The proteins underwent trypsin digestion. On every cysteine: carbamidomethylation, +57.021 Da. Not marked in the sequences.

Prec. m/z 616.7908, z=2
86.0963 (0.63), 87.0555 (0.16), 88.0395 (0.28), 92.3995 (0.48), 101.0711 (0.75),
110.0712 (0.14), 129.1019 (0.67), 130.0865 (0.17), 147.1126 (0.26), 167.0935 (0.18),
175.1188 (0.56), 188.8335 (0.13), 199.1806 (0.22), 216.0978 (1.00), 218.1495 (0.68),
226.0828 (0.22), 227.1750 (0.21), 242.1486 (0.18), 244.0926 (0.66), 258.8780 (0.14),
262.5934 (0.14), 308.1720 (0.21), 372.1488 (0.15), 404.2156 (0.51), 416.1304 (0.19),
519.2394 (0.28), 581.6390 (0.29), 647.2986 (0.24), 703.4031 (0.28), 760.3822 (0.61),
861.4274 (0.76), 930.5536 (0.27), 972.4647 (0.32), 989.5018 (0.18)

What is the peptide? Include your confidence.
NEQTLQDAN[+0.9840]AK (very strong)

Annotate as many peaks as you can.
| m/z | ion |
|---|---|
| 86.0963 | imm(L/I) |
| 87.0555 | a1 |
| 88.0395 | imm(D) |
| 101.0711 | imm(Q) |
| 129.1019 | y1-18 |
| 130.0865 | y1-17 |
| 147.1126 | y1 |
| 216.0978 | a2 |
| 218.1495 | y2 |
| 226.0828 | b2-18 |
| 242.1486 | internal-LQ |
| 244.0926 | b2 |
| 372.1488 | b3 |
| 404.2156 | y4 |
| 519.2394 | y5 |
| 647.2986 | y6 |
| 760.3822 | y7 |
| 861.4274 | y8 |
| 972.4647 | y9-17 |

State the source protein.
C4-type zinc ribbon domain-containing protein (CV728_02485, A0A518YEG3, Helicobacter pylori), residues 63 to 73 (shared; other genes: 3).